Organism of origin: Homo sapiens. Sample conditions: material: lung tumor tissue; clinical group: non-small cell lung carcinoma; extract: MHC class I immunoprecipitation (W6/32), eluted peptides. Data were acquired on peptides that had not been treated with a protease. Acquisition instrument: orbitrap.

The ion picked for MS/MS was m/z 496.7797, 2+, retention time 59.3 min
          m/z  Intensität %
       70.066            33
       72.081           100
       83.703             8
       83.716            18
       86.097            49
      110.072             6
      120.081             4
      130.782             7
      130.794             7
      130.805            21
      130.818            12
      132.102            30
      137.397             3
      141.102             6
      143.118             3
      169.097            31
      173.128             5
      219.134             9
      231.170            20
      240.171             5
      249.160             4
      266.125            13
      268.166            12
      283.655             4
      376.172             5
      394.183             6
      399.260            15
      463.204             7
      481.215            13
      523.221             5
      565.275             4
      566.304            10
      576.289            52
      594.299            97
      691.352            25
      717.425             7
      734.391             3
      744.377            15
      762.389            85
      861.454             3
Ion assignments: 132.102 (y1 +L), 231.170 (y2 +V), 399.260 (y4 +PA), 266.125 (b2 +HQ), 394.183 (b3 +Q), 481.215 (b4 +S), 594.299 (b5 +I), 691.352 (b6 +P), 762.389 (b7 +A), 861.454 (b8 +V), 376.172 (b3-H2O), 463.204 (b4-H2O), 576.289 (b5-H2O), 744.377 (b7-H2O), 566.304 (a5), 734.391 (a7), 141.102 (PA-CO internal), 169.097 (PA internal), 268.166 (PAV internal), 70.066 (P immonium), 72.081 (V immonium), 86.097 (L/I immonium), 110.072 (H immonium)
Best hit: HQQSIPAVL (confidence 99%)
Formula: C44H73N13O13; Mass error: -0.2 ppm; Share of listed intensity explained: 84%; Bonds covered: 7 of 8; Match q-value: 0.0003; Measured neutral mass: 991.545 Da